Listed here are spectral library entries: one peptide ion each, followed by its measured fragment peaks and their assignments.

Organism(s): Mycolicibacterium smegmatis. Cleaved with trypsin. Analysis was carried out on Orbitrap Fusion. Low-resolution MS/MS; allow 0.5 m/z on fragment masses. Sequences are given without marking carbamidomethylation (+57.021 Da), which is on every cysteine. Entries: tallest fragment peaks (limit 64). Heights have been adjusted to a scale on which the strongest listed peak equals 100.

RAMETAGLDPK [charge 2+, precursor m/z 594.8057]
129.13|15 <a1 or y1-H2O>
130.14|4
147.17|16 <y1>
148.16|1
157.11|2
175.20|2
181.12|1
187.14|1
209.10|3
221.09|2
226.27|17 <y2-H2O>
227.23|3
244.19|96 <y2>
245.20|7
284.89|2
286.12|2
287.06|2
341.19|1
355.10|3
356.12|2
357.14|3
359.15|3
451.79|1
460.22|1
461.05|1
471.12|2
488.20|3 <b4>
508.46|1
530.40|1
545.11|2
571.48|1
585.52|2
586.42|2
589.21|2
660.40|2 <b6>
682.44|3
700.38|1
701.50|1
717.41|5 <b7>
718.33|1 <b7 M+1>
783.58|2
802.43|8 <a8>
803.48|1
830.56|4
847.49|3
848.48|2
856.57|1
857.50|2
873.53|11
874.63|2
901.68|2
927.64|1
928.47|9 <b9-NH3>
929.39|3 <b9-NH3 M+1>
945.48|100 <b9>
946.49|28 <b9 M+1>
947.54|2
Match confidence: confident

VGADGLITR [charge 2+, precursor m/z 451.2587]
129.14|62 <a2>
130.08|17
141.09|10
157.03|71 <b2>
158.04|20
159.06|18
169.11|32
170.11|11
171.06|17
173.19|20
175.13|89 <y1>
183.09|13
185.08|10
187.14|17
197.15|14
199.16|45
201.21|9
203.08|9
215.21|21
217.10|20
225.19|9
227.12|9
232.23|19
235.12|10
244.17|18
255.19|23
259.15|17 <y2-NH3>
272.14|14
286.10|16
301.23|14
328.34|13
343.21|23 <b4>
357.10|38
358.23|15
383.23|13
385.21|29
389.31|39 <y3>
413.97|53
415.01|12
419.43|12
441.39|11
442.23|23 <p-H2O++>
472.34|28
486.21|10
502.44|12 <y4>
520.18|10
545.34|11
547.34|17
548.29|24
559.35|80 <y5>
560.30|26 <y5 M+1>
574.32|10
597.39|9
615.38|10
647.37|10
674.38|75 <y6>
675.44|30 <y6 M+1>
728.52|10
744.42|11
745.42|34 <y7>
746.33|12 <y7 M+1>
802.46|100 <y8>
803.49|30 <y8 M+1>
812.48|9
Match confidence: confident

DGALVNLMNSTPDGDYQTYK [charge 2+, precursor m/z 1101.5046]
127.04|18
129.12|23 <y1-H2O>
136.11|34 <Y immonium>
147.14|25 <y1>
159.10|26
173.09|19 <b2>
175.15|39
183.17|26
185.12|37
187.15|21
199.07|21
213.17|23
215.23|18
229.32|20
235.09|18
244.12|100 <b3>
276.22|19
284.18|23
299.11|41
301.07|19
327.15|35
343.24|23
345.33|72
357.24|74 <b4>
358.17|29
359.22|29
385.16|24
412.35|26
430.26|28
442.15|28
450.22|21
454.29|25
456.20|30 <b5>
460.26|20
471.27|27
515.26|19
521.04|20
539.24|20 <y4>
540.19|27
554.23|18
562.52|25
569.46|20
597.46|17
669.82|19
699.43|37
702.42|21 <y5>
704.41|26
713.75|21
770.43|56
771.36|29
778.28|18
779.10|19
818.67|22
869.60|34
870.54|19
874.40|26 <y7>
979.59|21
1000.53|35
1001.54|22
1086.52|76 <y9>
1087.49|22 <y9 M+1>
1137.67|22
1206.64|24
1274.54|31 <y11>
Match confidence: confident

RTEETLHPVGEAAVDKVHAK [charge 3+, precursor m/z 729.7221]
129.17|5
169.12|35
197.09|16
209.18|10
218.12|9 <y2>
226.29|4
235.07|5
254.21|7
337.23|6 <y3-H2O>
355.25|31 <y3>
356.26|7 <y3 M+1>
383.29|16
420.33|17
421.27|4
425.52|5
434.33|67 <b7++ or y8++>
435.17|10
454.28|10 <y4>
455.30|4
482.99|17 <b8++>
518.58|35
519.47|4
525.26|8
532.52|23 <b9++>
533.24|6
552.33|5
561.02|8 <b10++>
582.39|20 <y5>
617.13|12
625.59|16 <b11++>
648.28|13
651.66|14
657.62|25 <b18+++>
660.84|41 <b12++ or y13++>
661.57|34
681.27|14 <b19+++>
696.58|19 <b13++>
702.40|17 <a6>
724.08|12 <p-H2O+++>
796.55|8 <y7>
797.57|5 <y7 M+1>
803.65|12 <b15++>
823.40|8
839.45|21 <a7>
840.54|9
850.50|6
867.52|100
868.49|57
869.50|9
908.29|18
917.20|7 <b17++>
938.47|11 <y9>
939.59|10
949.02|4
978.54|5
1067.65|5 <y10>
1068.67|4 <y10 M+1>
1124.66|32 <y11>
1125.70|18 <y11 M+1>
1126.58|7
1223.76|6 <y12>
1224.66|5 <y12 M+1>
1320.77|8 <y13 or b12>
1321.80|12
Match confidence: confident

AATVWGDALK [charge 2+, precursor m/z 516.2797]
127.06|6
129.16|12 <y1-H2O>
130.20|11
143.10|15 <b2>
147.16|14 <y1>
155.15|9
159.10|100 <W immonium>
160.10|7
173.15|28
175.14|17
183.15|9
185.13|10
187.11|14
199.10|6
201.16|10
213.11|4
226.16|31 <b3-H2O>
232.20|5
242.24|5 <y2-H2O>
244.17|23 <b3>
245.07|8
246.10|4
254.06|5
260.14|8 <y2>
297.34|22
302.11|8
312.18|11
317.26|7
325.24|9 <b4-H2O>
331.27|9 <y3>
357.27|7
359.17|7
388.27|6
413.16|5
425.28|16
430.16|8
446.30|6 <y4>
466.29|12
485.78|6
487.39|9
503.33|23 <y5>
543.28|6
579.41|4
599.36|8
600.39|9
611.38|20
612.38|4
689.38|81 <y6>
690.37|21 <y6 M+1>
694.36|24
695.26|4
712.45|21
765.43|15
783.41|4
788.42|14 <y7>
789.44|5 <y7 M+1>
808.48|5
818.43|5
819.49|5
836.41|10
844.53|29
845.57|19
889.56|18 <y8>
890.51|4 <y8 M+1>
Match confidence: confident